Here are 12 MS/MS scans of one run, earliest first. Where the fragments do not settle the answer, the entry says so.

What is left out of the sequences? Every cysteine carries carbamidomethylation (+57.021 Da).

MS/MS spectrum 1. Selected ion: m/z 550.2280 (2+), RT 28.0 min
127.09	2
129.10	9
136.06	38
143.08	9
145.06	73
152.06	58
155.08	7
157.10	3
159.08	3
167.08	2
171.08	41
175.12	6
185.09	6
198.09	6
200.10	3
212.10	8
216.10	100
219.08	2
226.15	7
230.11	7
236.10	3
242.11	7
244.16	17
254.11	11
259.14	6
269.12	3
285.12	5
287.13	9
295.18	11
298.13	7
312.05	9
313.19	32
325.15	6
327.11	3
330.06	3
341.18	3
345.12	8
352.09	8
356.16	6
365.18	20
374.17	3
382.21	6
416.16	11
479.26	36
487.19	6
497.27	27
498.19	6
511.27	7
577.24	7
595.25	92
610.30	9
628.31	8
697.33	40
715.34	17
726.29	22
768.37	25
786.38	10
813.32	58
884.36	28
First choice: SGAASMPSS(+79.97)PK - 0.98
Intensity explained: 62%
Ion assignments:
ion	m/z
b3	216.10
y5	595.25
b2	145.06
y7	813.32
y3-H3PO4	313.19
y8	884.36
y5-H3PO4	497.27
y6	726.29
y7-H3PO4	715.34
y2	244.16
y8-H3PO4	786.38
int AA	143.08
y1-H2O	129.10
b4	287.13
y6-H3PO4	628.31
int PSS(+79.97)	352.09
int AAS-H2O	212.10
y2-H2O	226.15
y5-H2O	577.24
int AAS	230.11
y5++	298.13
b5-H2O	356.16
b3-H2O	198.09
a4	259.14
b6-H2O	487.19
y4	498.19
int PS	185.09
b5	374.17
b4-H2O	269.12
int PS-CO	157.10
int AS	159.08
int GAA	200.10
int PS-H2O	167.08
int SM	219.08

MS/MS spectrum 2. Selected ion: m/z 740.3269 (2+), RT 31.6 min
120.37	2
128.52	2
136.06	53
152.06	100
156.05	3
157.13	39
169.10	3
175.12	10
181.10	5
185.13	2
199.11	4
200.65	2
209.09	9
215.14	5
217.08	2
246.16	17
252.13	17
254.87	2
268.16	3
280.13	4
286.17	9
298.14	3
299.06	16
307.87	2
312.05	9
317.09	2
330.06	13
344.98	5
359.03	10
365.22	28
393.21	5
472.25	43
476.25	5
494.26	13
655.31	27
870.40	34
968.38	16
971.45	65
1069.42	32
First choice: EPAITSQNS(+79.97)PEAR - 0.98
Intensity explained: 55%
Ion assignments:
ion	m/z
y9-H3PO4	971.45
y4	472.25
int AI-CO	157.13
y8-H3PO4	870.40
y9	1069.42
y6-H3PO4	655.31
y2	246.16
y8	968.38
b5-H2O	494.26
y1	175.12
int AIT	286.17
b2-H2O	209.09
b4-H2O	393.21
int IT	215.14
a2	199.11
b3-H2O	280.13
int PA	169.10
b3	298.14
int AIT-H2O	268.16
int AI	185.13

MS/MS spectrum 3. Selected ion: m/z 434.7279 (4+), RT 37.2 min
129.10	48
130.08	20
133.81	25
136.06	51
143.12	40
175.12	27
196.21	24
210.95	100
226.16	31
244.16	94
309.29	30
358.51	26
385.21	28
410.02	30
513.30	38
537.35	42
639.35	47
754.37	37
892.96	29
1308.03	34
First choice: no confident match

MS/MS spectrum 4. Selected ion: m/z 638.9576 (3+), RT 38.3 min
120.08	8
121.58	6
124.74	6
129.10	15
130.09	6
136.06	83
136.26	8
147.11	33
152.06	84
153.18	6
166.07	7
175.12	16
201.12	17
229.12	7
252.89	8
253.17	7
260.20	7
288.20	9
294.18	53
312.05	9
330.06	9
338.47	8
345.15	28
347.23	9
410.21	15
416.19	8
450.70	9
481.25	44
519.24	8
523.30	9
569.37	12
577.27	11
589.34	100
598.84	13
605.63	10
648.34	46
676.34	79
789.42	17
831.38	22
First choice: RFSEGVLQS(+79.97)PSQDQEK - 0.90
Intensity explained: 31%
Ion assignments:
ion	m/z
b6	676.34
a6	648.34
y1	147.11
y7	831.38
b7	789.42
y1-H2O	129.10
b5	577.27
y8-H3PO4++	450.70
y7++	416.19
y4	519.24
F immonium	120.08
y1-NH3	130.09

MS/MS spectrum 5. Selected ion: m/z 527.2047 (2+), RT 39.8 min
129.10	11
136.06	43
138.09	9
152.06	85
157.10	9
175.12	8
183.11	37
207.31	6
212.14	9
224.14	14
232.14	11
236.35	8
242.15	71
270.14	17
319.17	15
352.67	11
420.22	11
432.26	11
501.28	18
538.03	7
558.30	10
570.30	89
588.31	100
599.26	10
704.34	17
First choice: SS(+79.97)ISS(+79.97)ISGR - 0.50; or S(+79.97)SISS(+79.97)ISGR - 0.45
Positional isomers that this scan does not fully resolve.
Ion assignments for the leading candidate:
ion	m/z
y6-H3PO4	588.31
y5-H3PO4	501.28
b3-H3PO4	270.14
y3	319.17
y4	432.26
y2	232.14
y1	175.12

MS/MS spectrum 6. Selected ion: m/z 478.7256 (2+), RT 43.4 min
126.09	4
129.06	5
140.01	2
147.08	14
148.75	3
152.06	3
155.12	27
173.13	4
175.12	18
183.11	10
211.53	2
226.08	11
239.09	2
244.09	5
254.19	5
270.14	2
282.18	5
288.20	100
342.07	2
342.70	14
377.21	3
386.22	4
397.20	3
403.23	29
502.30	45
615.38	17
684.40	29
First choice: SSS(+79.97)LVDIR - 0.95
Intensity explained: 75%
Ion assignments:
ion	m/z
y2	288.20
y4	502.30
y3	403.23
y6-H3PO4	684.40
y1	175.12
y5	615.38
y6-H3PO4++	342.70
a2	147.08
b3-H3PO4	244.09
y7-H3PO4++	386.22
b3	342.07

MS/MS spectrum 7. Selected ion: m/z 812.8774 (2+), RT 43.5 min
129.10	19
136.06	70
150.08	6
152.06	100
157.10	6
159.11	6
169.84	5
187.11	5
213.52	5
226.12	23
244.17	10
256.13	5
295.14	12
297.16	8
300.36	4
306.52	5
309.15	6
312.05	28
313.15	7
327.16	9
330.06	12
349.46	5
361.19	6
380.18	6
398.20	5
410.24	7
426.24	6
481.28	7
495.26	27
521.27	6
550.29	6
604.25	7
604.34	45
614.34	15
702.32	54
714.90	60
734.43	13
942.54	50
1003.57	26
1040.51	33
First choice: SPQLS(+79.97)LSPRPAS(+79.97)PK - 0.50; or SPQLSLS(+79.97)PRPAS(+79.97)PK - 0.35
Positional isomers that this scan does not fully resolve.
Ion assignments for the leading candidate:
ion	m/z
b5-H3PO4	495.26
y1-H2O	129.10
y7-H3PO4	734.43
b3-H2O	295.14
y2	244.17
y5-H3PO4	481.28
b3	313.15
b4	426.24
a2	157.10

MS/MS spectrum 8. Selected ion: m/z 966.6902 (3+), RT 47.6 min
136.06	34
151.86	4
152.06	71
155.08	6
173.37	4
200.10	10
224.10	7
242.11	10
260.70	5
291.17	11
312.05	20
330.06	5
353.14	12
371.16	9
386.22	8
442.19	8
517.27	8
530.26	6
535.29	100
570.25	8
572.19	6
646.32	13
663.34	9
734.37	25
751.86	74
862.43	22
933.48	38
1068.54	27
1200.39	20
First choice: SGDS(+79.97)DQT(+79.97)DEDGEPGSEAQAQAQPFGSK - 0.35; or S(+79.97)GDSDQT(+79.97)DEDGEPGSEAQAQAQPFGSK - 0.25; or S(+79.97)GDS(+79.97)DQTDEDGEPGSEAQAQAQPFGSK - 0.25
Positional isomers that this scan does not fully resolve.
Ion assignments for the leading candidate:
ion	m/z
y5	535.29
y15++	751.86
y9	933.48
y7	734.37
y8	862.43
y6-NH3	646.32
y3	291.17
int AQ	200.10
int PGS	242.11
int EPGS	371.16
y6	663.34
int PGSEAQ	570.25
y5-H2O	517.27
int PGSEA	442.19
int PGS-H2O	224.10
b6-H3PO4	572.19
int PG	155.08

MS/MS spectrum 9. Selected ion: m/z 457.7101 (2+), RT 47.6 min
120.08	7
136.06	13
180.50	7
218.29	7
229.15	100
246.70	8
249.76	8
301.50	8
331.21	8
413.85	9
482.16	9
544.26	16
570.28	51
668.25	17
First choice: T(+79.97)PAAYVGR - 0.30
Ion assignments:
ion	m/z
y3	331.21

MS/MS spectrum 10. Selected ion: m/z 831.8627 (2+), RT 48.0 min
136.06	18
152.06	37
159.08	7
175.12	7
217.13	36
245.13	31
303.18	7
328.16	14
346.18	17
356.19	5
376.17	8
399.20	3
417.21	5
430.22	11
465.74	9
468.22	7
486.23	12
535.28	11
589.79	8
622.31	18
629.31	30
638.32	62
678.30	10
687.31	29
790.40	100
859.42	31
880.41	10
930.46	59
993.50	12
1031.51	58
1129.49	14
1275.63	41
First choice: SAMPFTAS(+79.97)PASSTTAR - 0.99
Intensity explained: 81%
Ion assignments:
ion	m/z
y8	790.40
y13-H3PO4++	638.32
y10-H3PO4	930.46
y11-H3PO4	1031.51
y13-H3PO4	1275.63
int PF-CO	217.13
y9-H3PO4	859.42
int PF	245.13
y13++	687.31
y6	622.31
int PFT	346.18
int PFT-H2O	328.16
y11	1129.49
y5	535.28
y9-H3PO4++	430.22
y13-H2O++	678.30
y10-H3PO4++	465.74
y12-H3PO4++	589.79
int MPF	376.17
y1	175.12
b2	159.08
int PFTA	417.21

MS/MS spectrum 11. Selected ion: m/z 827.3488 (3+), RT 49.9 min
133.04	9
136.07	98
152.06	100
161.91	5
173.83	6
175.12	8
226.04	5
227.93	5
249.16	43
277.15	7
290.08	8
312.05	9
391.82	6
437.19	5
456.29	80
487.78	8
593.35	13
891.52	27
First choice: YLCEGTES(+79.97)PYQT(+79.97)GQLHPAIR - 0.50; or YLCEGTES(+79.97)PY(+79.97)QTGQLHPAIR - 0.15; or YLCEGT(+79.97)ES(+79.97)PYQTGQLHPAIR - 0.10; or YLCEGT(+79.97)ESPYQT(+79.97)GQLHPAIR - 0.05
Positional isomers that this scan does not fully resolve.
Ion assignments for the leading candidate:
ion	m/z
y4	456.29
a2	249.16
y8	891.52
y5	593.35
C(cam) immonium	133.04
int CE	290.08
y1	175.12
y9-H3PO4++	487.78
b2	277.15
b3	437.19

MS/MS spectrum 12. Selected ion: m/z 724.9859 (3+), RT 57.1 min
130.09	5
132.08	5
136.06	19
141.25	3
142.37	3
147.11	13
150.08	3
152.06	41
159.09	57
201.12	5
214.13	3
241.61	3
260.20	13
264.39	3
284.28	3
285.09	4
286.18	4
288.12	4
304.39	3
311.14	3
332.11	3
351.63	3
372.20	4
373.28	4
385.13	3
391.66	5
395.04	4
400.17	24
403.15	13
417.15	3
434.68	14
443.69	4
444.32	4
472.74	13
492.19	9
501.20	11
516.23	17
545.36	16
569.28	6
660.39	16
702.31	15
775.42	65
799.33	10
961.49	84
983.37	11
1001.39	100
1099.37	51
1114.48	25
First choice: RGTGQS(+79.97)DDSDIWDDTALIK - 0.80; or RGTGQSDDS(+79.97)DIWDDTALIK - 0.10
Positional isomers that this scan does not fully resolve.
Ion assignments for the leading candidate:
ion	m/z
b10-H3PO4	1001.39
y8	961.49
y7	775.42
W immonium	159.09
b10	1099.37
b11-H3PO4	1114.48
b8-H3PO4++	400.17
y5	545.36
y6	660.39
y1	147.11
y2	260.20
y8-NH3++	472.74
int DDTA	403.15
b10-H3PO4++	501.20
b8-H3PO4	799.33
b6-H3PO4	569.28
y1-NH3	130.09
y4	444.32
int TAL	286.18
b9-H3PO4++	443.69
int DTA	288.12
y3	373.28
b4	372.20
int DDT	332.11
b2	214.13

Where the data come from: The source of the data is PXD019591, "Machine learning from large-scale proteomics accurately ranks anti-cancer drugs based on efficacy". The sample was taken from Homo sapiens. Proteolysis was carried out with trypsin. Source instrument: Q Exactive Plus.